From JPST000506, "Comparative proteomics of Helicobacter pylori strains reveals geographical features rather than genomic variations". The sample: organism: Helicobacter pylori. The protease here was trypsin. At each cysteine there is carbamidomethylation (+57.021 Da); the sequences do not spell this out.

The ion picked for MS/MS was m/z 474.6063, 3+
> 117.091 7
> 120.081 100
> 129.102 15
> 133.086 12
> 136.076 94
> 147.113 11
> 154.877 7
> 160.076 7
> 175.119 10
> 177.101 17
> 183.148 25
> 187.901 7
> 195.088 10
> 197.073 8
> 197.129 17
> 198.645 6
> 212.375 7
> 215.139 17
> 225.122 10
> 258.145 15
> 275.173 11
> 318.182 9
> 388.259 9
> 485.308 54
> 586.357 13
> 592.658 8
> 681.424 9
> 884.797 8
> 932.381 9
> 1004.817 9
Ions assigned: 147.113 is y(1) +K, 275.173 is y(2) +Q, 388.259 is y(3) +I, 485.308 is y(4) +P, 586.357 is y(5) +T, 129.102 is y(1)-H2O, 258.145 is y(2)-NH3, 681.424 is y(6)-H2O, 225.122 is b(2)-H2O, 215.139 is a(2), 318.182 is int(LGF), 120.081 is immonium F, 136.076 is immonium Y
Suggested sequence: ELGFLYLTPIQK, 90%
PTMs: none | Molecular formula: C69H108N14O18 | Monoisotopic mass: 1420.7966 Da | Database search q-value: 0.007 | Protein: Protein jhp_1168 (jhp_1168, Q9ZJY0) | Taxon: Helicobacter pylori | Precursor neutral mass: 1420.797 Da | Residues the ladder does not order: E1-L7